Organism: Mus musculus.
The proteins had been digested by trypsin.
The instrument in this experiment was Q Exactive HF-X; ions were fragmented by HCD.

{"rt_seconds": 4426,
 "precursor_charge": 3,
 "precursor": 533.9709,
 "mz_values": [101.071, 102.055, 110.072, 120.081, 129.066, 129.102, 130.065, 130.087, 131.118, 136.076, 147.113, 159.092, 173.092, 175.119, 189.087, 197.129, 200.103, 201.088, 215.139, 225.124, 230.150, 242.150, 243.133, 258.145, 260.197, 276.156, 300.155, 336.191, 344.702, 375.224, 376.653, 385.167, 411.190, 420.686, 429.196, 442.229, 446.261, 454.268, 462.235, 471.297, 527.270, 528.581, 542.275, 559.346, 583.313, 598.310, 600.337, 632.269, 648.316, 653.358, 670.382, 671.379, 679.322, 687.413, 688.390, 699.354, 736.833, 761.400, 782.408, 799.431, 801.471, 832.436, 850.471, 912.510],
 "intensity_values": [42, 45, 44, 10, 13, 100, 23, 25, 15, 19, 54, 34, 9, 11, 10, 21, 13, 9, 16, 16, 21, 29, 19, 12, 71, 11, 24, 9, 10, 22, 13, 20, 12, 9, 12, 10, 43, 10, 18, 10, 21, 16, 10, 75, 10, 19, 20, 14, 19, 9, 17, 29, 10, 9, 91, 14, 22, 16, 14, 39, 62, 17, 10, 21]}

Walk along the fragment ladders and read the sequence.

Charge 3+ and m/z 533.9709 put the neutral mass of the precursor at 1598.891 Da.

Starting from water plus a proton (19.018), the y series reads from the C-terminus:
y1 147.113: +128.095 = K
y2 260.197: +113.084 = L/I
y3 375.224: +115.027 = D
y4 446.261: +71.037 = A
y5 559.346: +113.085 = L/I
y6 688.390: +129.044 = E
y7 801.471: +113.081 = L/I
Going from the last y ion to the whole peptide (MH+): 798.43 = a gap (residues unknown)

The b ladder begins at 1.007 (a proton) and is read from the N-terminus:
b2 230.150: +229.143 = a gap that fits K + T (order open)
b4 471.297: +241.147 = a gap that fits L/I + Q (order open)
b5 600.337: +129.040 = E
b6 671.379: +71.042 = A
b7 799.431: +128.052 = Q
b8 912.510: +113.079 = L/I

These singly charged ions give only part of the sequence: [gap 229.143][gap 241.147]EAQLELADLK. L is written for L/I.

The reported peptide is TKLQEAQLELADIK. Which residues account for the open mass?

- TK: calculated 229.143, observed 229.143
- LQ: calculated 241.143, observed 241.147
Total: 1598.888 Da calculated, 1598.891 Da from the precursor.

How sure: 99%
Explained peaks: y1 = 147.113; y2 = 260.197; y3 = 375.224; y4 = 446.261; y5 = 559.346; y6 = 688.390; y6²⁺ = 344.702; y7 = 801.471; b2 = 230.150; b4 = 471.297; b5 = 600.337; b6 = 671.379; b6²⁺ = 336.191; b7 = 799.431; b8 = 912.510; y1-H2O = 129.102; y1-NH3 = 130.087; y6-H2O = 670.382; b4-NH3 = 454.268; b5-NH3 = 583.313; b6-H2O = 653.358; b7-NH3 = 782.408; internal EA-CO = 173.092; internal AQ = 200.103; internal EA = 201.088; internal LE-CO = 215.139; internal LE-H2O = 225.124; internal LQ = 242.150; internal LE = 243.133; internal LAD = 300.155; internal ELAD = 429.196; internal LQEA = 442.229; immonium Q = 101.071; immonium E = 102.055
Likely interfering peptide: KDWSDHALWWEK (3+), giving y2 = 276.156; y3 = 462.235; b5 = 632.269; y4 = 648.316; y5 = 761.400; y6 = 832.436